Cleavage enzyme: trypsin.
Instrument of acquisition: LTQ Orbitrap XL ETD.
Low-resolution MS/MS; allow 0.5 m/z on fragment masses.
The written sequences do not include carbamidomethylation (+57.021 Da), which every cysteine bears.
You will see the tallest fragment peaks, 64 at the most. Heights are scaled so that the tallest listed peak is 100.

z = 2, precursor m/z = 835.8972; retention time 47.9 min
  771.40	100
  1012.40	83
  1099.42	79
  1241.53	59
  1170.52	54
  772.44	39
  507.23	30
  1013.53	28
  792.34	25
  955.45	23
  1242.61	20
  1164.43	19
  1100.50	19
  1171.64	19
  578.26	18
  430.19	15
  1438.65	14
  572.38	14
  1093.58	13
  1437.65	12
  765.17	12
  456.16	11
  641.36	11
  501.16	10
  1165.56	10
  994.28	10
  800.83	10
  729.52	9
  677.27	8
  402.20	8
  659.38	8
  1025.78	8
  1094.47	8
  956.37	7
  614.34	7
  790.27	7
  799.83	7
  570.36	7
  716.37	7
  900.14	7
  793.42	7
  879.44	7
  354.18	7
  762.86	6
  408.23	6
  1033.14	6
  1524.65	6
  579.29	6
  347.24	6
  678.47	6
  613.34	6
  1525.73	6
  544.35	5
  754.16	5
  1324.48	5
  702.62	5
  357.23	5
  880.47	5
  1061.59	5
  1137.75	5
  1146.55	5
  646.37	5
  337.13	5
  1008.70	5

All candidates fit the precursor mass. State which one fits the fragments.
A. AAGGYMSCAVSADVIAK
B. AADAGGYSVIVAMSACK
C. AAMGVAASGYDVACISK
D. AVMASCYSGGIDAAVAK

Answer: C

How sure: confident
Annotation: y9 = 1012.40; y10 = 1099.42; y12 = 1241.53; y11 = 1170.52; y4 = 507.23; y9 M+1 = 1013.53; y7 = 792.34; y8 = 955.45; y12 M+1 = 1242.61; b13 = 1164.43; y10 M+1 = 1100.50; y11 M+1 = 1171.64; y5 = 578.26; b5 = 430.19; b7 = 572.38; b12 = 1093.58; b15 = 1437.65; y15 2+ = 765.17; b8-H2O = 641.36; b6 = 501.16; b13 M+1 = 1165.56; b11 = 994.28; y16 2+ = 800.83; y6 = 677.27; a5 = 402.20; b12 M+1 = 1094.47; y8 M+1 = 956.37; b9 = 716.37; y7 M+1 = 793.42; b10 = 879.44; b16 = 1524.65; y5 M+1 = 579.29; y3 = 347.24; b16 M+1 = 1525.73; a7 = 544.35; b14 = 1324.48; b13-H2O = 1146.55